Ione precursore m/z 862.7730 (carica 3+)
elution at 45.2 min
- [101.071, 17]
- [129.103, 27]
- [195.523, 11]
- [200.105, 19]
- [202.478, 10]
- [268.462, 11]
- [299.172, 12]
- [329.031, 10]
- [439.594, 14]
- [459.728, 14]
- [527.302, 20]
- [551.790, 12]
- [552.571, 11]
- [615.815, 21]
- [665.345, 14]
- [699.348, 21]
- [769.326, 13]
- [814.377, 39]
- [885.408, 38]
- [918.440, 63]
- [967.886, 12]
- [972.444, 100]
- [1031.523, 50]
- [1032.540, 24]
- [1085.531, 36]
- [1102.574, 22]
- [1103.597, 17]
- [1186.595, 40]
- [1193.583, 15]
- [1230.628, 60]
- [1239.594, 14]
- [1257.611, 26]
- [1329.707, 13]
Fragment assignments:
m/z 101.071: Q immonium
m/z 129.103: y1-H2O
m/z 200.105: internal AQ
m/z 299.172: internal AQV
m/z 459.728: b8²⁺
m/z 527.302: y5
m/z 551.790: b10²⁺
m/z 615.815: b11²⁺
m/z 665.345: b12²⁺
m/z 699.348: y7
m/z 814.377: y8
m/z 885.408: y9
m/z 918.440: b8
m/z 972.444: y10
m/z 1031.523: b9
m/z 1085.531: y11
m/z 1102.574: b10
m/z 1186.595: y12
m/z 1230.628: b11
m/z 1239.594: y13-H2O
m/z 1257.611: y13
m/z 1329.707: b12
Hits:
#1 KEITTSEEIAQVATISAN(+0.98)GDSHVGK 90%
Chemical formula: C108H180N30O43
Precursor mass error: +5.8 ppm
Matched intensity: 82%
Bond coverage: 12 of 24
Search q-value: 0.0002
From protein: Heat shock protein 60, mitochondrial (HSP60, P19882)
Taxon: Saccharomyces cerevisiae

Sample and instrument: Taxonomy: Saccharomyces cerevisiae. Recorded for this sample: material: mitochondria; genotype: wild type; method: Orbitrap Exploris 480, DDA positive mode. Digest: trypsin. Fragmentation = HCD.